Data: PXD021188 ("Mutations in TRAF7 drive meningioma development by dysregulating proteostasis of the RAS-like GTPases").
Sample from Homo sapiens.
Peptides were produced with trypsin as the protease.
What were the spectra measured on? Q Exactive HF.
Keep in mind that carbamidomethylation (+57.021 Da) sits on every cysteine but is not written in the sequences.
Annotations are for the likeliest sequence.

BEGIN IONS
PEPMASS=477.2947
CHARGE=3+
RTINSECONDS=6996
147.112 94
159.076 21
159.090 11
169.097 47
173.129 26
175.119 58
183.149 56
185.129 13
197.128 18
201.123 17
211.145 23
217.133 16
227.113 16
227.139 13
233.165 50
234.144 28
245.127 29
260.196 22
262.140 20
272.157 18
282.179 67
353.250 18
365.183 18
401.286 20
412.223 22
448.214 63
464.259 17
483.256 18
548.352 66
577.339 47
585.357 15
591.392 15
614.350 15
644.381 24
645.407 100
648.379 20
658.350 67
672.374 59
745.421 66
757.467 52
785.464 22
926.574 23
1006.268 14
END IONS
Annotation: y1 +R (175.119), y3 +IL (401.286), y4 +F (548.352), y5 +P (645.407), y8 +PAL (926.574), y10^2+ +SR (585.357), b6 (672.374), b7 +L (785.464), a2 (233.165), a6 (644.381), a7 (757.467), PAL internal (282.179)
Candidate sequences: {"FLSRPALPFILR": "almost certain"}
Mods: none; Calculated mass: 1428.8605 Da; Bond coverage: 7 of 11; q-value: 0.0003